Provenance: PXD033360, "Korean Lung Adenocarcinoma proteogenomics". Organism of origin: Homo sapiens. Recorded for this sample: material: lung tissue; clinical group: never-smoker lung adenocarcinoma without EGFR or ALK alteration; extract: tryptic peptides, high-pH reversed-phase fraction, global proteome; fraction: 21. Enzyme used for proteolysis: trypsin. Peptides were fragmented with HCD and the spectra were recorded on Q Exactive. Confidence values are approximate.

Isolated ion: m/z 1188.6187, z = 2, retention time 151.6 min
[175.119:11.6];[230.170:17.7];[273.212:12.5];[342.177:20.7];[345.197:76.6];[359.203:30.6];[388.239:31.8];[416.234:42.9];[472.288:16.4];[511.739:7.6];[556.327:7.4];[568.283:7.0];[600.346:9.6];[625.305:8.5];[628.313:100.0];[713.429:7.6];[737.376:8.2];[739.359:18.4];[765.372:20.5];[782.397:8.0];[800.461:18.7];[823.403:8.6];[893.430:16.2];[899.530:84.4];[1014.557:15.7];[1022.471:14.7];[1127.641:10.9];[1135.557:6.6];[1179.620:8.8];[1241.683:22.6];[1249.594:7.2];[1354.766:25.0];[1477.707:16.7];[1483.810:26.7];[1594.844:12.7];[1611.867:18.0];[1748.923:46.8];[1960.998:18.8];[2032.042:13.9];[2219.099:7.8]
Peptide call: [+229.1629]-DAPDHQELNLDVSLQLPSR, probability 99%
PTMs: a TMT 6/10/11-plex tag on the N-terminus | Formula: C99[13C]4H167N28[15N]O35 | Cleavages seen: 16 of 18 | Taxon: Homo sapiens | Measured neutral mass: 2375.223 Da | Order taken from the database: P3-D4, P17-S18
Fragment ions: 175.12 is y1, 230.17 is intact tag, 342.18 is y3-NH3, 345.20 is b1, 359.20 is y3, 388.24 is a2, 416.23 is b2, 472.29 is y4, 600.35 is y5, 625.31 is b9++, 628.31 is b4, 713.43 is y6, 737.38 is a5, 739.36 is b11++, 765.37 is b5, 800.46 is y7, 823.40 is b13-H2O++, 893.43 is b6, 899.53 is y8, 1014.56 is y9, 1022.47 is b7, 1127.64 is y10, 1135.56 is b8, 1179.62 is precursor-H2O++, 1241.68 is y11, 1249.59 is b9, 1354.77 is y12, 1477.71 is b11, 1483.81 is y13, 1594.84 is y14-NH3, 1611.87 is y14, 1748.92 is y15, 1961.00 is y17, 2032.04 is y18